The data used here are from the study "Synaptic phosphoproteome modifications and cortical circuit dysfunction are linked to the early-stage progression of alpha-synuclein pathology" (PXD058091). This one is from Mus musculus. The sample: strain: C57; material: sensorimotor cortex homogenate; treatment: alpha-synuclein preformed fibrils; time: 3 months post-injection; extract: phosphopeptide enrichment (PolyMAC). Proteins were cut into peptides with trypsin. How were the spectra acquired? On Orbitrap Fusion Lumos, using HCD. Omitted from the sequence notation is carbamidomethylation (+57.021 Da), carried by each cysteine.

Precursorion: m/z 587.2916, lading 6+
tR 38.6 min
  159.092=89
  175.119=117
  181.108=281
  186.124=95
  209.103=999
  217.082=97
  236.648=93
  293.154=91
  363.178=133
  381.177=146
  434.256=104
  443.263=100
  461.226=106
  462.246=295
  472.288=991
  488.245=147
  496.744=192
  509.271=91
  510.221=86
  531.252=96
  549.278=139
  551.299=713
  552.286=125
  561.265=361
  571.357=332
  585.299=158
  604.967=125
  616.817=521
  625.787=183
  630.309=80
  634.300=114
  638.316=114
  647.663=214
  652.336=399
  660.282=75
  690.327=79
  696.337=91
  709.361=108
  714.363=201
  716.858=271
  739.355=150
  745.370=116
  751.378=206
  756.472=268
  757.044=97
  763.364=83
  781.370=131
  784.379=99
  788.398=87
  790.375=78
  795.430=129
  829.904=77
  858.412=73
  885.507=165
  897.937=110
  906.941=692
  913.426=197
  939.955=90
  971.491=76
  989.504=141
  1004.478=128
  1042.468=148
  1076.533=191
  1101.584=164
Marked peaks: {"209.103": "b2", "472.288": "y4", "551.299": "y10^2", "906.941": "y17^2", "616.817": "y11^2", "652.336": "y12^2", "561.265": "b11^2", "571.357": "y5", "462.246": "b5", "181.108": "a2", "716.858": "y13^2", "756.472": "y7", "647.663": "y18^3", "714.363": "y20^3", "496.744": "b10^2", "625.787": "b12^2", "885.507": "y8", "1101.584": "y10", "739.355": "b21^3", "381.177": "internal PGPE", "549.278": "b6", "363.178": "b4", "781.370": "y14^2", "604.967": "y17^3", "175.119": "y1", "897.937": "y17-H2O^2", "461.226": "b9^2", "434.256": "y8-H2O^2", "443.263": "y8^2", "757.044": "y21^3", "217.082": "internal SE", "186.124": "internal GK", "236.648": "y4^2", "696.337": "b20^3", "788.398": "b8-H2O", "510.221": "internal PGPEE", "829.904": "y15^2", "858.412": "y16^2"}
Putative peptide: HAPGVSKEDAEEQTVKPGPEEAMSEEGKVPLSR - very high, 99%
Formula: C148H240N42O55S; Explained intensity: 76%; Cleavages seen: 23 of 32; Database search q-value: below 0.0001; Protein: Microtubule-associated protein 1A (Map1a, Q9QYR6); Observed mass: 3517.706 Da; Order not fixed by the main ion series: H1-A2, P3-G4, K7-D9, T14-V15, S24-E25, G27-K28, P30-S32